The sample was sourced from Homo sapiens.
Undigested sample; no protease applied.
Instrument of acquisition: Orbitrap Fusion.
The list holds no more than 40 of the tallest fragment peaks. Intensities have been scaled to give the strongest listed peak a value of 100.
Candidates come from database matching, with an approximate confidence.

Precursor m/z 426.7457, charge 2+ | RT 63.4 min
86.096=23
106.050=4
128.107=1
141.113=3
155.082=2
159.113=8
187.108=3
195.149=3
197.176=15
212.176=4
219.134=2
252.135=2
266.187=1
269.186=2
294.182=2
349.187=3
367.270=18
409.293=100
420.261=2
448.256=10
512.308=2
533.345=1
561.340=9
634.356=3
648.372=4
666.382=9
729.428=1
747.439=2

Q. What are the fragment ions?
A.
* 106.050 = y1
* 219.134 = y2
* 512.308 = y5
* 666.382 = y7
* 187.108 = b2
* 634.356 = b7
* 747.439 = b8
* 648.372 = y7-H2O
* 729.428 = b8-H2O
* 159.113 = a2
* 252.135 = internal PGP
* 294.182 = internal PPV
* 349.187 = internal PGPP
* 448.256 = internal PGPPV
* 561.340 = internal PGPPVL
* 86.096 = imm. L/I

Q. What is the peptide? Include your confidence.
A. SVPGPPVLS
Conf.: very strong

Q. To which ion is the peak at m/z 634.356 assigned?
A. m/z 634.356 is identified as b7, representing the first 7 residues (SVPGPPV), charge 1+.

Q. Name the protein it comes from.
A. Fibroblast growth factor receptor 4 (FGFR4, P22455), residues 13 to 21.

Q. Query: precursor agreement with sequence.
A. The error is +1.8 ppm relative to the theoretical m/z of 426.7449.